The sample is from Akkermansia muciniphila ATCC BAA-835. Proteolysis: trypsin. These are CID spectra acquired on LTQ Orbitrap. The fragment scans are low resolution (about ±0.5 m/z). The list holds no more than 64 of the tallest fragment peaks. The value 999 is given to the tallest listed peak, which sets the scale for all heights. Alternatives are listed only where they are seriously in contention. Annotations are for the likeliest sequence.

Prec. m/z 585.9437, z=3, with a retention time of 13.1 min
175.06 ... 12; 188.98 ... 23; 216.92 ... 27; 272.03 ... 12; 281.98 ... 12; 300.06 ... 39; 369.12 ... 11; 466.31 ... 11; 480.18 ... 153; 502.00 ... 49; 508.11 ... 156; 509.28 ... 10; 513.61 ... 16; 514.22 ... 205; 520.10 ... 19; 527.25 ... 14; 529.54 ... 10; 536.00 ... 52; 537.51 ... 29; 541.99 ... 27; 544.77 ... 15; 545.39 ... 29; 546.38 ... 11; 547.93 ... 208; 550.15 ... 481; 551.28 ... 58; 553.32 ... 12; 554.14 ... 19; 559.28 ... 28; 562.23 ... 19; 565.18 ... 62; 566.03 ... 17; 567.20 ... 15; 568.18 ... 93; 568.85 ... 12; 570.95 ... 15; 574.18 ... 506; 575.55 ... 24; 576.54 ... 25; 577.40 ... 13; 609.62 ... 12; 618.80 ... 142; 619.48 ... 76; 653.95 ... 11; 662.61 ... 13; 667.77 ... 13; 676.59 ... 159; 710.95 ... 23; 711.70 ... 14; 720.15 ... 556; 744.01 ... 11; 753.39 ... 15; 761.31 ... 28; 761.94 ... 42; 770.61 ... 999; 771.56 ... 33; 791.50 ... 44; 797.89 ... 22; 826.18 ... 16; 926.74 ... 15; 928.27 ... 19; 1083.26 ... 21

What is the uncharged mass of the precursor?
1754.809 Da, where the mass equals 3 times (m/z − 1.00728).

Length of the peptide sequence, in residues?
Its length is 14 residues.

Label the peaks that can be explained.
545.39 y4, 480.18 y7++, 537.51 y8++, 618.80 y9++, 676.59 y10++, 720.15 y11++, 770.61 y12++, 514.22 y12+++, 547.93 y13+++, 1083.26 b9, 791.50 b13++, 710.95 y11-H2O++, 508.11 y12-H2O+++, 300.06 b3-H2O, 188.98 a2, 546.38 y4 isotope

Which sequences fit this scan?
1. DTTSDYDREKLQER (99%)

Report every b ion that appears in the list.
b9 and b13.

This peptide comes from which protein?
Chaperonin GroEL (groEL, B2UKV8), residues 354 to 367.